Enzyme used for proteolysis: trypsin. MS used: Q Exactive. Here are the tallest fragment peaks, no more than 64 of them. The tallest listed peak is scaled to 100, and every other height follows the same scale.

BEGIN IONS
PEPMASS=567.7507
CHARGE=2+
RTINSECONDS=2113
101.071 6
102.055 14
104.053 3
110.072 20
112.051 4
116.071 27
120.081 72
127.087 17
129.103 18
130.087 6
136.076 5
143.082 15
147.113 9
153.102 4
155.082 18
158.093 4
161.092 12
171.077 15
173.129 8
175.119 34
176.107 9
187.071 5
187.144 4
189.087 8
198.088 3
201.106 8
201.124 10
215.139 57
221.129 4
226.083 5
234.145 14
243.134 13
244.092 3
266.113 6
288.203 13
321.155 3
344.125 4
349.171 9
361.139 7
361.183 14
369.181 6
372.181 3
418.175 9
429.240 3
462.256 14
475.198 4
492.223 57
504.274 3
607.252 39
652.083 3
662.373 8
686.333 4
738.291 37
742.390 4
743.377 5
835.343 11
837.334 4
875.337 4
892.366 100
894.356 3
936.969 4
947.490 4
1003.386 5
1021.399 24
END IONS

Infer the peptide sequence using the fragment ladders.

Converting the precursor at m/z 567.7507 (2+) to neutral mass gives 1133.487 Da.

y ladder (C-terminus first), start = water + proton (19.018):
y1 175.119: +156.101 = R
y ion 361.183: +186.064 = a gap (could be W, or A + D, or E + G, in either order)
y ion 492.223: +131.040 = M
y ion 607.252: +115.029 = D
y ion 738.291: +131.039 = M
y ion 835.343: +97.052 = P
y ion 892.366: +57.023 = G
y ion 1021.399: +129.033 = E
From the final y ion to the full peptide (MH+): 113.10 = L/I

Together the steps give LEGPMDM{186.064}R, with each open stretch written as its mass. L stands for leucine or isoleucine, which have the same mass.

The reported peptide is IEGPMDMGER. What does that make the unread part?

GE weighs 186.064, for the gap of 186.064.
Its calculated mass is 1133.485 Da, and the precursor gives 1133.487.

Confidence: 99%
Interpreted peaks: 102.055 is immonium E; 104.053 is immonium M; 127.087 is internal-GP-28; 155.082 is internal-GP; 158.093 is y1-17; 175.119 is y1; 187.071 is internal-EG; 215.139 is a2; 243.134 is b2; 344.125 is internal-PMD; 361.139 is y6-17^2; 361.183 is y3; 418.175 is y7^2; 475.198 is y4-17; 492.223 is y4; 607.252 is y5; 738.291 is y6; 835.343 is y7; 875.337 is y8-17; 892.366 is y8; 1021.399 is y9